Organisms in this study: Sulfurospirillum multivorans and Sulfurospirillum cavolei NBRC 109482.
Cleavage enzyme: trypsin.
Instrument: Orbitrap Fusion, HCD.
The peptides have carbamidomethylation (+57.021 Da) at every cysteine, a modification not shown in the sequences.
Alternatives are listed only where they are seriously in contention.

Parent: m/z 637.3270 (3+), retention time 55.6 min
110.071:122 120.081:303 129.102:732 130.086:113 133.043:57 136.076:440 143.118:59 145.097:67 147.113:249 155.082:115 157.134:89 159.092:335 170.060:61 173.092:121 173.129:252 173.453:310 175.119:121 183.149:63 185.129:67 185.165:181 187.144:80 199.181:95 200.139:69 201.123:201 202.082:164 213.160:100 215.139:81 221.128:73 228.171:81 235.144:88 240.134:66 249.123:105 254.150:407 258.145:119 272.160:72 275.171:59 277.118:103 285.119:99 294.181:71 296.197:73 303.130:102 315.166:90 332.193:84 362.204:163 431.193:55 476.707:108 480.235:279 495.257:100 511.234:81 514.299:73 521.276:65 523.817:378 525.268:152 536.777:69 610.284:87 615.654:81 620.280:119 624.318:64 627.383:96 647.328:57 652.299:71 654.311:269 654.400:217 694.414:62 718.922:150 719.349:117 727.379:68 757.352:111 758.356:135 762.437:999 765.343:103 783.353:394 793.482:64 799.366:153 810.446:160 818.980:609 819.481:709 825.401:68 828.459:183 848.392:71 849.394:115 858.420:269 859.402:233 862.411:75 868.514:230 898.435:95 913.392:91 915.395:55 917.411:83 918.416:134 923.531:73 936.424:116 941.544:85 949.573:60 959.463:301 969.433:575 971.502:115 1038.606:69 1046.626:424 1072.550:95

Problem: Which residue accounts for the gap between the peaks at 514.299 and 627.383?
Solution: A residue mass of 113.084, that of leucine or isoleucine (L/I), matches the observed gap of 113.084.

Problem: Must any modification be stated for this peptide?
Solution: No, none to report.

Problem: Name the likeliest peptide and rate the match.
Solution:
#1 AKNSLIGGSIWEEYSQK (prob. 0.99)

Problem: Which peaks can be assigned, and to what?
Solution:
ion	m/z
y1	147.11
y2	275.17
y3	362.20
y4	525.27
y5	654.31
y6	783.35
y7	969.43
b2	200.14
b5	514.30
b6	627.38
b9	828.46
b10	941.54
y1-H2O	129.10
y1-NH3	130.09
y2-NH3	258.15
y3-NH3²⁺	173.09
y6-H2O	765.34
y7-NH3²⁺	476.71
b9-H2O	810.45
b10-H2O	923.53
internal NSL	315.17
imm. Y	136.08
imm. W	159.09
Likely also present: SNTIMQSAFFK/2 at m/z 637.31, with b2 202.08, y2 294.18, b3 303.13, y6 727.38, y7 858.42, y8 971.50, y9 1072.55